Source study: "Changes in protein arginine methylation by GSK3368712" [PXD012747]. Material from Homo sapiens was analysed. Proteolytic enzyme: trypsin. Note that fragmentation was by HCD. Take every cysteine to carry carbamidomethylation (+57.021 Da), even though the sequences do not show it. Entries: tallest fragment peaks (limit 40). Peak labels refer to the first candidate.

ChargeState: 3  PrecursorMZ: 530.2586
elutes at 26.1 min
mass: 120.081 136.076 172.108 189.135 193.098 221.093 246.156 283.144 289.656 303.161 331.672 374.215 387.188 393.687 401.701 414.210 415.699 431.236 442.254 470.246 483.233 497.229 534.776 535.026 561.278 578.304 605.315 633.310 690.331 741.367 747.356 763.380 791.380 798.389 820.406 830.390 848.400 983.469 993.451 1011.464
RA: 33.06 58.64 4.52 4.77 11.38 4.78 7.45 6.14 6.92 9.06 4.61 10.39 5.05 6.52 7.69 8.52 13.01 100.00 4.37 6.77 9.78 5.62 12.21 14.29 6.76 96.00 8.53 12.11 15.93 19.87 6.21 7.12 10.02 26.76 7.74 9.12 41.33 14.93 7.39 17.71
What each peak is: 189.135 [y(1) +R(+14.02)], 246.156 [y(2) +G], 374.215 [y(3) +Q], 431.236 [y(4) +G], 578.304 [y(5) +F], 289.656 [y(5)^2], 741.367 [y(6) +Y], 798.389 [y(7) +G], 470.246 [b(6)], 633.310 [b(7) +Y], 690.331 [b(8) +G], 791.380 [b(9) +T], 848.400 [b(10) +G], 1011.464 [b(11) +Y], 172.108 [y(1)-NH3], 414.210 [y(4)-NH3], 561.278 [y(5)-NH3], 387.188 [b(9)-H2O^2], 830.390 [b(10)-H2O], 415.699 [b(10)-H2O^2], 993.451 [b(11)-H2O], 497.229 [b(11)-H2O^2], 442.254 [a(6)], 605.315 [a(7)], 763.380 [a(9)], 820.406 [a(10)], 983.469 [a(11)], 193.098 [int YG-CO], 221.093 [int YG], 120.081 [immonium F], 136.076 [immonium Y]
Ranking:
#1 GGGR(+14.02)GAYGTGYFGQGR(+14.02) (80%)
Observed mass: 1587.754 Da